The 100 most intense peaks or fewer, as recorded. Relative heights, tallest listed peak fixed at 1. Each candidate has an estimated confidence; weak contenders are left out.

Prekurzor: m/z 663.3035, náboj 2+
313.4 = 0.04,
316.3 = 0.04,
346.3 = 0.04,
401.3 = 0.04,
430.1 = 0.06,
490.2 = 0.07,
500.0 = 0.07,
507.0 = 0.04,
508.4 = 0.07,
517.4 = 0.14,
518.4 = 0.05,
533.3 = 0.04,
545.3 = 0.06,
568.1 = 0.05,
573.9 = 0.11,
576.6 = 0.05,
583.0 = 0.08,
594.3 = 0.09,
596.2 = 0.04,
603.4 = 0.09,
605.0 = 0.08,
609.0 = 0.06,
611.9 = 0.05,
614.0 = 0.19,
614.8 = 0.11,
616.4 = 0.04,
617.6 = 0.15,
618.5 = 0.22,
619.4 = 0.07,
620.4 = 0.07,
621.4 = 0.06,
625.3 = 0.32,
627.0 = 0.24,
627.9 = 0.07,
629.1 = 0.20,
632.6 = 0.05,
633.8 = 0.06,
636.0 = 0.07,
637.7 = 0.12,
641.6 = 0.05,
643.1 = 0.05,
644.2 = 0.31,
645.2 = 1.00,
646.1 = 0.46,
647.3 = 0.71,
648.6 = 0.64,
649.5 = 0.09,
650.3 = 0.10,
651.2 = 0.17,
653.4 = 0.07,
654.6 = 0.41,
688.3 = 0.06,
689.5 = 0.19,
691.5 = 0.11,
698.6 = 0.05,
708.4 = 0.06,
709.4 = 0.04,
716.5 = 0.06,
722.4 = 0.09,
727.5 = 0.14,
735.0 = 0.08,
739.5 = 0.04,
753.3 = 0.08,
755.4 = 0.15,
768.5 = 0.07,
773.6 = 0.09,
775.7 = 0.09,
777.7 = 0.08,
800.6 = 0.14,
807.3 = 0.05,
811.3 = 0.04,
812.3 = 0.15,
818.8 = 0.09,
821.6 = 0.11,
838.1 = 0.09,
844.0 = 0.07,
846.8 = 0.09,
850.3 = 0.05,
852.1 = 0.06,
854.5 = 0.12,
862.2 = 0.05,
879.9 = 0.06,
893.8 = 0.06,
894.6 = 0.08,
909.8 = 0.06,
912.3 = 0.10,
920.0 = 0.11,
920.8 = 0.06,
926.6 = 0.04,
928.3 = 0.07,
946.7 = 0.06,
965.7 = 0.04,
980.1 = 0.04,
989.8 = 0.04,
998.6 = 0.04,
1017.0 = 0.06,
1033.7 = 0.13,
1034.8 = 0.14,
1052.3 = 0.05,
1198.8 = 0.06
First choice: YESQEATGNAQK
Conf.: almost certain, 99%
Formula: C54H84N16O23
Calculated monoisotopic mass: 1324.5895 Da
Precursor mass error: +2.2 ppm
Explained intensity: 15%
Backbone bonds with an ion: 7 of 11
Precursor neutral mass: 1324.592 Da
Order taken from the database: Y1-E2, G8-N9, A10-K12
Peak annotations:
- y3+, 346.3
- y5+, 517.4
- y6+, 618.5
- y7+, 689.5
- y8+, 818.8
- y9+, 946.7
- y10+, 1033.7
- b4+, 508.4
- b6+, 708.4
- y8-H2O+, 800.6
- b6-NH3+, 691.5
- precursor-H2O++, 654.6
- y5+ 13C, 518.4

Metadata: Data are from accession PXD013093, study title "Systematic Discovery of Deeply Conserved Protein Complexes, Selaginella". The biological material was derived from Selaginella moellendorffii. Recorded for this sample: run type: fraction series; material: green tissue; extract: native protein extract, size exclusion chromatography; fraction: SEC fraction 20. The proteins had been digested by trypsin. Data were collected on Orbitrap Fusion Lumos. Low-resolution MS/MS; allow 0.5 m/z on fragment masses.